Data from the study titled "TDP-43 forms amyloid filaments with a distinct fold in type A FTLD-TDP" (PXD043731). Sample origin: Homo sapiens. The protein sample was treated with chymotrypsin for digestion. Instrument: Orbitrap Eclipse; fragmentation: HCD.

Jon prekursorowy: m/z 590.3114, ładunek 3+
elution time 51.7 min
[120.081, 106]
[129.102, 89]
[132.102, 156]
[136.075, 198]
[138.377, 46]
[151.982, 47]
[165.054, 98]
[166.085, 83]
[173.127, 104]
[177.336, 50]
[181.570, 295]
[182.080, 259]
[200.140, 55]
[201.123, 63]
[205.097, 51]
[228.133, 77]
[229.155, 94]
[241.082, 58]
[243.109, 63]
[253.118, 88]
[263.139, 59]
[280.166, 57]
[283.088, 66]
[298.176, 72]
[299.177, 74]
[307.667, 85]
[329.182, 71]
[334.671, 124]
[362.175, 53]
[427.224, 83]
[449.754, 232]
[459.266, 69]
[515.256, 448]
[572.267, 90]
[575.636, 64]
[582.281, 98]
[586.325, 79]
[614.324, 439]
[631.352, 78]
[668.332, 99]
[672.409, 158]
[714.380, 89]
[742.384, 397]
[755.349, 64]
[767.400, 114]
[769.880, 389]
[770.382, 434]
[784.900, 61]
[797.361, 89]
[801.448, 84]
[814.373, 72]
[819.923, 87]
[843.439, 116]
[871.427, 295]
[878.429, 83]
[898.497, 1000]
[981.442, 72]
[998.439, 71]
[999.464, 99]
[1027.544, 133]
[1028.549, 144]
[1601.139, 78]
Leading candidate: TRAGEVQEPELRGDVL
Confidence: secure
Molecular formula: C74H125N23O27
Precursor error: +0.5 ppm
Matched intensity: 54%
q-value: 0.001
Organism: Homo sapiens
Ions assigned: 132.102 [y1], 200.140 [internal VQ-CO], 228.133 [internal VQ], 280.166 [y5^2], 307.667 [b6^2], 449.754 [y8^2], 515.256 [b5], 614.324 [b6], 668.332 [internal PELRGD], 672.409 [y6], 742.384 [b7], 769.880 [b14^2], 770.382 [b14^2 13C], 801.448 [y7], 871.427 [b8], 898.497 [y8], 1027.544 [y9], 1028.549 [y9 13C]